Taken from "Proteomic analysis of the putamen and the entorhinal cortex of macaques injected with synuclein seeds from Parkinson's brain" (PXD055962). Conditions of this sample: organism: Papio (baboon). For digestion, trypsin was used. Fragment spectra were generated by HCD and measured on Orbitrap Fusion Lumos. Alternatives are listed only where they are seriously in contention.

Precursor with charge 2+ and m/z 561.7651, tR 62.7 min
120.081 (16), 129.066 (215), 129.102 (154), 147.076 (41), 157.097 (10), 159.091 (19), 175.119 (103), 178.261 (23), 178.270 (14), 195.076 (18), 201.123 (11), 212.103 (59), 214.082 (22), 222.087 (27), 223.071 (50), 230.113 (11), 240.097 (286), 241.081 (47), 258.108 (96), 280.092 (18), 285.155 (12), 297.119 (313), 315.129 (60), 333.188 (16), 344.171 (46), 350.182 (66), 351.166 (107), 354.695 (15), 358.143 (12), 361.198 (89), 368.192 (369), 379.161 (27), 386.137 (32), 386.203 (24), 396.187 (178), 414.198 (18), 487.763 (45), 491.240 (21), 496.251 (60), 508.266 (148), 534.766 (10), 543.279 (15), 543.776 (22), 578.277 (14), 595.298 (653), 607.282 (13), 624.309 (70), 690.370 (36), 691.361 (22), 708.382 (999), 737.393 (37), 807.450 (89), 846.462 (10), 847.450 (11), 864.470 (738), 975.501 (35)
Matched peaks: y1 +R = 175.119, y3 +SA = 333.188, y4 +Y = 496.251, y5 +Q = 624.309, y6 +L = 737.393, b3 +C[Pyro-carbamidomethyl]EI = 386.137, y5-NH3 = 607.282, a3 = 358.143
Possible sequences: {"C[Pyro-carbamidomethyl]EILQYSAR": "40%"}
Neutral mass: 1121.516 Da